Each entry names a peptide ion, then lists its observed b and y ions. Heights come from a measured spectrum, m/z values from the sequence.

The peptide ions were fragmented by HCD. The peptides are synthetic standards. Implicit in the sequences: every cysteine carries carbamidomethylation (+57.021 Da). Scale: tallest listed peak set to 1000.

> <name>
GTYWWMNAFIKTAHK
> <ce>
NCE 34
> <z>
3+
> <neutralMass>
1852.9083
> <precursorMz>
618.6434
mz 147.11 intens 430 = y1+
mz 159.08 intens 230 = b2+
mz 284.17 intens 280 = y2+
mz 355.21 intens 100 = y3+
mz 422.76 intens 70 = y7++
mz 456.26 intens 400 = y4+
mz 458.27 intens 120 = y8++
mz 508.22 intens 90 = b4+
mz 515.30 intens 320 = y9++
mz 580.82 intens 530 = y10++
mz 584.35 intens 470 = y5+
mz 673.86 intens 1000 = y11++
mz 697.44 intens 390 = y6+
mz 766.90 intens 320 = y12++
mz 844.50 intens 480 = y7+
mz 848.43 intens 50 = y13++
mz 915.54 intens 320 = y8+
mz 1029.58 intens 560 = y9+
mz 1160.62 intens 490 = y10+
mz 1346.70 intens 110 = y11+

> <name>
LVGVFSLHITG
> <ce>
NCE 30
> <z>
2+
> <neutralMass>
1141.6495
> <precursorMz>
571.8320
mz 177.09 intens 50 = y2+
mz 213.16 intens 750 = b2+
mz 270.18 intens 440 = b3+
mz 369.25 intens 190 = b4+
mz 427.23 intens 280 = y4+
mz 515.29 intens 50 = y10++
mz 516.32 intens 100 = b5+
mz 534.32 intens 130 = b10++
mz 540.31 intens 90 = y5+
mz 627.35 intens 150 = y6+
mz 774.41 intens 480 = y7+
mz 853.49 intens 120 = b8+
mz 873.48 intens 70 = y8+
mz 930.50 intens 1000 = y9+
mz 1029.57 intens 110 = y10+

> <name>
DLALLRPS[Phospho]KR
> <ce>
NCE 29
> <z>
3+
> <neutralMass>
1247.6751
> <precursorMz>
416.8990
mz 175.12 intens 680 = y1+
mz 229.12 intens 940 = b2+
mz 300.16 intens 220 = b3+
mz 303.21 intens 330 = y2+
mz 362.19 intens 80 = y5++
mz 418.73 intens 350 = y6++
mz 475.27 intens 350 = y7++
mz 510.79 intens 1000 = y8++
mz 567.27 intens 50 = y4+

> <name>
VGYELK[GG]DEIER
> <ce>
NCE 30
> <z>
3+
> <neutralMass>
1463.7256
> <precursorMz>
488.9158
mz 157.10 intens 140 = b2+
mz 175.12 intens 160 = y1+
mz 304.16 intens 240 = y2+
mz 320.16 intens 60 = b3+
mz 417.25 intens 330 = y3+
mz 449.20 intens 80 = b4+
mz 452.23 intens 170 = y6++
mz 460.23 intens 10 = b7++
mz 508.77 intens 300 = y7++
mz 546.29 intens 270 = y4+
mz 562.29 intens 60 = b5+
mz 573.29 intens 80 = y8++
mz 581.29 intens 10 = b9++
mz 645.81 intens 30 = b10++
mz 654.83 intens 250 = y9++
mz 661.32 intens 1000 = y5+
mz 683.34 intens 200 = y10++
mz 804.43 intens 10 = b6+
mz 903.45 intens 410 = y6+
mz 1016.54 intens 270 = y7+
mz 1048.49 intens 10 = b8+
mz 1145.58 intens 100 = y8+

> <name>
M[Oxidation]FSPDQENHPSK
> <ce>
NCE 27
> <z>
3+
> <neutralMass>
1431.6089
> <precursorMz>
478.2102
mz 147.11 intens 60 = y1+
mz 234.14 intens 40 = y2+
mz 234.63 intens 20 = y4++
mz 291.65 intens 80 = y5++
mz 295.11 intens 270 = b2+
mz 331.20 intens 400 = y3+
mz 356.17 intens 30 = y6++
mz 382.14 intens 140 = b3+
mz 420.20 intens 100 = y7++
mz 468.26 intens 60 = y4+
mz 477.72 intens 100 = y8++
mz 479.20 intens 10 = b4+
mz 526.24 intens 1000 = y9++
mz 569.76 intens 690 = y10++
mz 582.30 intens 110 = y5+
mz 594.22 intens 40 = b5+
mz 643.29 intens 130 = y11++
mz 711.34 intens 100 = y6+
mz 722.28 intens 30 = b6+
mz 839.40 intens 50 = y7+
mz 954.43 intens 70 = y8+
mz 965.37 intens 20 = b8+
mz 1051.48 intens 30 = y9+

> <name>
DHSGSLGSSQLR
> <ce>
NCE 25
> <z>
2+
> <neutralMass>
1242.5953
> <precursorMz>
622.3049
mz 175.12 intens 42 = y1+
mz 253.09 intens 1000 = b2+
mz 340.13 intens 229 = b3+
mz 397.15 intens 42 = b4+
mz 484.18 intens 83 = b5+
mz 503.29 intens 42 = y4+
mz 564.79 intens 292 = y11++
mz 590.33 intens 62 = y5+
mz 597.26 intens 104 = b6+
mz 647.35 intens 312 = y6+
mz 654.28 intens 42 = b7+
mz 760.43 intens 125 = y7+
mz 847.46 intens 62 = y8+
mz 904.48 intens 292 = y9+
mz 991.52 intens 667 = y10+

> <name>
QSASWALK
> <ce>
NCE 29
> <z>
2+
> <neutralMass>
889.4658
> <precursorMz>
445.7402
mz 147.11 intens 910 = y1+
mz 216.10 intens 100 = b2+
mz 259.16 intens 10 = y4++
mz 260.20 intens 640 = y2+
mz 287.14 intens 20 = b3+
mz 302.68 intens 50 = y5++
mz 331.23 intens 730 = y3+
mz 338.19 intens 70 = y6++
mz 517.31 intens 680 = y4+
mz 604.35 intens 1000 = y5+
mz 631.28 intens 40 = b6+
mz 675.38 intens 690 = y6+
mz 762.41 intens 330 = y7+

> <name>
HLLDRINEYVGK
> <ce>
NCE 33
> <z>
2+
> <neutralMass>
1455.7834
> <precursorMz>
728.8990
mz 147.11 intens 290 = y1+
mz 204.13 intens 1000 = y2+
mz 251.15 intens 930 = b2+
mz 303.20 intens 410 = y3+
mz 364.23 intens 60 = b3+
mz 431.75 intens 30 = b7++
mz 466.27 intens 200 = y4+
mz 479.26 intens 130 = b4+
mz 496.27 intens 660 = b8++
mz 577.80 intens 920 = b9++
mz 595.31 intens 60 = y5+
mz 603.83 intens 20 = y10++
mz 627.34 intens 290 = b10++
mz 635.36 intens 70 = b5+
mz 655.85 intens 150 = b11++
mz 660.37 intens 60 = y11++
mz 709.35 intens 60 = y6+
mz 748.45 intens 30 = b6+
mz 822.44 intens 20 = y7+
mz 862.49 intens 60 = b7+
mz 978.54 intens 110 = y8+
mz 991.53 intens 450 = b8+
mz 1093.56 intens 110 = y9+
mz 1154.60 intens 420 = b9+
mz 1206.65 intens 550 = y10+
mz 1253.66 intens 360 = b10+
mz 1310.69 intens 120 = b11+
mz 1319.73 intens 180 = y11+

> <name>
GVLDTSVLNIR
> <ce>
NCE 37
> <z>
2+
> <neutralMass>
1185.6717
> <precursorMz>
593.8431
mz 157.10 intens 300 = b2+
mz 175.12 intens 200 = y1+
mz 270.18 intens 70 = b3+
mz 288.20 intens 90 = y2+
mz 402.25 intens 210 = y3+
mz 486.26 intens 20 = b5+
mz 515.33 intens 500 = y4+
mz 614.40 intens 360 = y5+
mz 701.43 intens 630 = y6+
mz 802.48 intens 910 = y7+
mz 899.48 intens 200 = b9+
mz 917.51 intens 1000 = y8+
mz 1012.57 intens 70 = b10+
mz 1030.59 intens 360 = y9+

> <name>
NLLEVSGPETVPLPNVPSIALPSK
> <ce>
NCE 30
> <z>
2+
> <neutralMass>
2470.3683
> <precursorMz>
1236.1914
mz 147.11 intens 20 = y1+
mz 228.13 intens 230 = b2+
mz 234.14 intens 40 = y2+
mz 331.20 intens 390 = y3+
mz 341.22 intens 230 = b3+
mz 444.28 intens 110 = y4+
mz 470.26 intens 450 = b4+
mz 515.32 intens 140 = y5+
mz 569.33 intens 180 = b5+
mz 713.38 intens 40 = b7+
mz 812.49 intens 650 = y8+
mz 911.56 intens 90 = y9+
mz 1040.53 intens 50 = b10+
mz 1122.65 intens 480 = y11+
mz 1139.59 intens 80 = b11+
mz 1236.65 intens 390 = b12+
mz 1332.79 intens 1000 = y13+
mz 1816.02 intens 30 = y18+

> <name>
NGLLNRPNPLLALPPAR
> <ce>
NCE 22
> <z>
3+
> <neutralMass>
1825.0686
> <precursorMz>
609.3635
mz 172.07 intens 40 = b2+
mz 220.63 intens 80 = y4++
mz 277.18 intens 20 = y5++
mz 285.16 intens 210 = b3+
mz 343.21 intens 10 = y3+
mz 369.24 intens 20 = y7++
mz 398.24 intens 40 = b4+
mz 440.26 intens 1000 = y4+
mz 474.31 intens 40 = y9++
mz 488.77 intens 80 = b9++
mz 545.31 intens 350 = b10++
mz 553.35 intens 190 = y5+
mz 601.85 intens 430 = b11++
mz 624.38 intens 430 = y6+
mz 637.37 intens 850 = b12++
mz 657.90 intens 20 = y12++
mz 668.38 intens 10 = b6+
mz 693.91 intens 190 = b13++
mz 714.93 intens 190 = y13++
mz 737.47 intens 380 = y7+
mz 771.47 intens 540 = y14++
mz 828.01 intens 60 = y15++
mz 856.52 intens 40 = y16++
mz 879.48 intens 80 = b8+
mz 1089.62 intens 40 = b10+
mz 1273.74 intens 40 = b12+